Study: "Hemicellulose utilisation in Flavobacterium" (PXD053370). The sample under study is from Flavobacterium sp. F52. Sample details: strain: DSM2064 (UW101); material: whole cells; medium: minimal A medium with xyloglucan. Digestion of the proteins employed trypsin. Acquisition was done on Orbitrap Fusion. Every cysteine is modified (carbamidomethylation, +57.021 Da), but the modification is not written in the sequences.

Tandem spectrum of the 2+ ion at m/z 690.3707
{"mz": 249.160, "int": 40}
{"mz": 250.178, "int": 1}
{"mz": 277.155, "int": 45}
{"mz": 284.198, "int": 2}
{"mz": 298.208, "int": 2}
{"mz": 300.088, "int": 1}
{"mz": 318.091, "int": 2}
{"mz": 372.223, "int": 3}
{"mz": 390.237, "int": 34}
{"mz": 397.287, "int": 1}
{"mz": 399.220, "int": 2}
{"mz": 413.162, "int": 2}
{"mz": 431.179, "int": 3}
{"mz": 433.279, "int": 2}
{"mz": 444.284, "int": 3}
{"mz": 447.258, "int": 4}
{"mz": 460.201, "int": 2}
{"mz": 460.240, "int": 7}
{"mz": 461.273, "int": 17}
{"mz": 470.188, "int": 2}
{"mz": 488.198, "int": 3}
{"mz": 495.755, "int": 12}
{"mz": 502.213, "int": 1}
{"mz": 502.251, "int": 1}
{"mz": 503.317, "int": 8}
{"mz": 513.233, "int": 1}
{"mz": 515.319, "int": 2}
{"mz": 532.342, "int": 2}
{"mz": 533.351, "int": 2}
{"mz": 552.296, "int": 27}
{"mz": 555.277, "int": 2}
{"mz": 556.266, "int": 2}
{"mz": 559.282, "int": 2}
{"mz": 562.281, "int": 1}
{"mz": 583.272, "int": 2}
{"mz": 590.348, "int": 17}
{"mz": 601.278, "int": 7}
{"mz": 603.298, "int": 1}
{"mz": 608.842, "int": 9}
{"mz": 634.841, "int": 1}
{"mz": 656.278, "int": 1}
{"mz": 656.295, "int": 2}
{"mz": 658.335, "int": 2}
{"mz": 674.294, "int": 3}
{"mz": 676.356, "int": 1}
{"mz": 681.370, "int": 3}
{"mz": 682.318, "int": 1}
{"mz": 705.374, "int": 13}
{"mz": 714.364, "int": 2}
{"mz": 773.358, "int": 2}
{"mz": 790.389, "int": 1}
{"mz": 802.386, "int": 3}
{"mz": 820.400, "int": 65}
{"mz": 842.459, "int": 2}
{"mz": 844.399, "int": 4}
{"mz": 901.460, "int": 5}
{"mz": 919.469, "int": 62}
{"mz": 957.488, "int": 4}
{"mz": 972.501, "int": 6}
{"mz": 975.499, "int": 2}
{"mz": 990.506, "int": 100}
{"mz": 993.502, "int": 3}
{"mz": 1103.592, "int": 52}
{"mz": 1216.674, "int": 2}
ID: YLIAVDDSLKDK
Match confidence: high
Theoretical neutral mass: 1378.7344 Da
Cleavages seen: 9 of 11
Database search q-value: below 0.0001
Observed mass: 1378.727 Da
Annotated peaks: [(990.506, "b_9"), (820.400, "y_7"), (919.469, "y_8"), (1103.592, "y_10"), (277.155, "b_2"), (249.160, "a_2"), (390.237, "b_3"), (552.296, "y_10^2"), (461.273, "b_4"), (590.348, "y_5"), (705.374, "y_6"), (495.755, "y_9^2"), (608.842, "y_11^2"), (503.317, "y_4"), (460.240, "y_8^2"), (972.501, "b_9-H2O"), (901.460, "y_8-H2O"), (802.386, "y_7-H2O"), (431.179, "int(DDSL)"), (681.370, "p-H2O^2"), (372.223, "b_3-H2O"), (433.279, "a_4"), (1216.674, "y_11"), (318.091, "int(DDS)"), (284.198, "int(IAV)"), (399.220, "int(IAVD)"), (790.389, "b_7")]